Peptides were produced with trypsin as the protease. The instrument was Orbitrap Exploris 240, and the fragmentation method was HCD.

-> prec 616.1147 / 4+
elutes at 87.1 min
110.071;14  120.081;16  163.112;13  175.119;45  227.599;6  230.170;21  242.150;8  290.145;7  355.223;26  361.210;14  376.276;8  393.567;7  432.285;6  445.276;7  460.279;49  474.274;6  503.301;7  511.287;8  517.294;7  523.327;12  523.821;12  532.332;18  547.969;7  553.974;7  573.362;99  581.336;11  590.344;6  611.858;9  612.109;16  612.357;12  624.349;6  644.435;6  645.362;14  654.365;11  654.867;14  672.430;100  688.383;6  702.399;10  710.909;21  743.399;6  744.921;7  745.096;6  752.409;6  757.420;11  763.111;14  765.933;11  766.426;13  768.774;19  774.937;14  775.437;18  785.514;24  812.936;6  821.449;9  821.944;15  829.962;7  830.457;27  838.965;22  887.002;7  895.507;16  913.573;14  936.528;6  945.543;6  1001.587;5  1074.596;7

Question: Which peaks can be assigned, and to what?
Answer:
m/z 175.119: y1+
m/z 290.145: y2+
m/z 532.332: y6++
m/z 355.223: y6+++
m/z 393.567: y7+++
m/z 654.365: y8++
m/z 710.909: y9++
m/z 474.274: y9+++
m/z 774.937: y10++
m/z 838.965: y11++
m/z 895.507: y12++
m/z 1001.587: y14++
m/z 361.210: b1+
m/z 460.279: b2+
m/z 573.362: b3+
m/z 672.430: b4+
m/z 785.514: b5+
m/z 913.573: b6+
m/z 763.111: b15+++
m/z 688.383: y5-H2O+
m/z 523.327: y6-H2O++
m/z 523.821: y6-NH3++
m/z 581.336: y7-NH3++
m/z 645.362: y8-H2O++
m/z 702.399: y9-NH3++
m/z 765.933: y10-H2O++
m/z 766.426: y10-NH3++
m/z 829.962: y11-H2O++
m/z 830.457: y11-NH3++
m/z 887.002: y12-NH3++
m/z 936.528: y13-NH3++
m/z 432.285: a2+
m/z 644.435: a4+
m/z 611.858: precursor-NH3++++
m/z 242.150: internal LQ
m/z 120.081: F immonium
m/z 230.170: intact tag
m/z 612.109: precursor-NH3++++ isotope
m/z 612.357: precursor-NH3++++ 2nd isotope
m/z 654.867: y8++ isotope
m/z 775.437: y10++ isotope

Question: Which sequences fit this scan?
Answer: [+229.1629]-MVLVLQQLEDK[+229.1629]FLRDR
Confidence: 0.99